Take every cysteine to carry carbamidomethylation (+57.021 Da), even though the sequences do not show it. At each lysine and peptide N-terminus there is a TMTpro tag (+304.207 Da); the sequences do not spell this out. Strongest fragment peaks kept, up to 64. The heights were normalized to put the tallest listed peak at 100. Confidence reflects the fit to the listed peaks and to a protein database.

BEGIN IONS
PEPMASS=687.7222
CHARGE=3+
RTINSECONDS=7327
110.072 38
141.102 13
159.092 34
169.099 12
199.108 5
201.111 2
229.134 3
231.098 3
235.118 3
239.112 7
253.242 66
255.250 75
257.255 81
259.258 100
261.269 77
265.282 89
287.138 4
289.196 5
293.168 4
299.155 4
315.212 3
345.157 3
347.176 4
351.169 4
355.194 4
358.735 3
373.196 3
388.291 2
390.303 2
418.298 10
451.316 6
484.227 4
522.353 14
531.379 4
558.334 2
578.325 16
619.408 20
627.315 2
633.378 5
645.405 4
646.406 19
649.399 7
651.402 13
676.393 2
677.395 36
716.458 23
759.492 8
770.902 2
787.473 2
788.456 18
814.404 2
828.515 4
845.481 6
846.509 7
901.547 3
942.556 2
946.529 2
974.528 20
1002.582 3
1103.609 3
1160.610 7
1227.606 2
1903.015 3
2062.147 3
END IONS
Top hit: LCVPAEWIHEAK
Confidence: 99%
Modifications: only the fixed ones; Error: +3.6 ppm; Intensity explained: 25%; Cleavages seen: 10 of 11
Annotation: [(110.072, "Imm-H"), (677.395, "b3"), (159.092, "Imm-W"), (974.528, "b6"), (788.456, "y4"), (578.325, "b2"), (522.353, "y2"), (651.402, "y3"), (418.298, "b1"), (1160.610, "b7"), (649.399, "a3"), (451.316, "y1"), (845.481, "b5"), (633.378, "y3-H2O"), (901.547, "y5"), (390.303, "a1"), (946.529, "a6")]

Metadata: Sample: Cricetulus griseus. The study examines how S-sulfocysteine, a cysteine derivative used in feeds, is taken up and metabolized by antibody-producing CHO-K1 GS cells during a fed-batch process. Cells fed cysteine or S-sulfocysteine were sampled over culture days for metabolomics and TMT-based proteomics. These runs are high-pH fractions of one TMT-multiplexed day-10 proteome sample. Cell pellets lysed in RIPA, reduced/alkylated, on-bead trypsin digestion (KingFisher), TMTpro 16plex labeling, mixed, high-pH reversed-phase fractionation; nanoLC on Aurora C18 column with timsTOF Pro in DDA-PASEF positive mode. The sample: run type: fraction series; strain: CHO-K1 GS; material: cells; extract: tryptic peptides, high pH reversed-phase fraction; fraction: fraction 3. Protein cleavage by trypsin. For these measurements the instrument was timsTOF Pro.